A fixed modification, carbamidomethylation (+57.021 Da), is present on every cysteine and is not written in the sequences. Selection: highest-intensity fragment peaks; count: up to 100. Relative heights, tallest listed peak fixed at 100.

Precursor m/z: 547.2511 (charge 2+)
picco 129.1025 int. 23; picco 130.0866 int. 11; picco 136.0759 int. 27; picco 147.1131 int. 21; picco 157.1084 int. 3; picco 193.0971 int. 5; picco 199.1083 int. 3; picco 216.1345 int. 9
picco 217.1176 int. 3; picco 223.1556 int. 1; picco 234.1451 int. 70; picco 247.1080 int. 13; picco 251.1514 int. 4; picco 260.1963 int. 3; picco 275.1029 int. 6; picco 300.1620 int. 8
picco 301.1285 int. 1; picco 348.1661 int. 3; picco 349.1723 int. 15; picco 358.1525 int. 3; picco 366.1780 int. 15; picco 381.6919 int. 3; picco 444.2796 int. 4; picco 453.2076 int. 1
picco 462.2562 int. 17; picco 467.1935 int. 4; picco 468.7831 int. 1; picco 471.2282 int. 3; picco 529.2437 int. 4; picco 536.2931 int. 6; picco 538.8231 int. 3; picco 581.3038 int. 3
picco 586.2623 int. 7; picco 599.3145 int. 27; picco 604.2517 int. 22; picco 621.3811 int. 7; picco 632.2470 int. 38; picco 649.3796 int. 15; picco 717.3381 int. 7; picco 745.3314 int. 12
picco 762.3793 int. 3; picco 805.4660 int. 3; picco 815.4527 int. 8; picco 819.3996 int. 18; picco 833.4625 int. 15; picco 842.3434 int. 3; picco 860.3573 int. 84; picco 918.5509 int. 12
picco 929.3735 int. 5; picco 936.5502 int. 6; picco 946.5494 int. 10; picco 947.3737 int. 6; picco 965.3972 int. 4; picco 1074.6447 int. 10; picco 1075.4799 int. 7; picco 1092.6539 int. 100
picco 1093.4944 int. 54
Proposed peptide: [Gln->pyro-Glu]-QYGYHLDSK
Est. probability: 99%
Modifications: cyclisation to pyroglutamate on the N-terminus; Precursor error: +0.0 ppm; Share of listed intensity explained: 68%; Bonds covered: 7 of 8; Protein match: Mitochondrial import inner membrane translocase subunit TIM44 (LOC113495777, A0A7E5VQA4); Organism: Trichoplusia ni
Interpreted peaks: 147.11: y1; 234.15: y2; 349.17: y3; 462.26: y4; 599.31: y5; 300.16: y5++; 762.38: y6; 381.69: y6++; 819.40: y7; 275.10: b2; 632.25: b5; 745.33: b6; 860.36: b7; 129.10: y1-H2O; 130.09: y1-NH3; 216.13: y2-H2O; 217.12: y2-NH3; 581.30: y5-H2O; 842.34: b7-H2O; 929.37: b8-H2O; 247.11: a2; 604.25: a5; 717.34: a6; 1093.49: parent; 223.16: int. HL-CO; 251.15: int. HL; 301.13: int. YH; 358.15: int. GYH; 366.18: int. HLD; 453.21: int. HLDS; 529.24: int. YHLD; 136.08: Imm-Y

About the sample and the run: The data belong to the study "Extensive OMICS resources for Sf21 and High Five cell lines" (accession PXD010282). Organisms in this study: Spodoptera frugiperda and Trichoplusia ni. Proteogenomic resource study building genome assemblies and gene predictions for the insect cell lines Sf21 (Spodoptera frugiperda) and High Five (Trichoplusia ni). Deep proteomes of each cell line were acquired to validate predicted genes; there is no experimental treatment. For digestion, trypsin was used. Note that fragments of known charge are reported as if singly charged.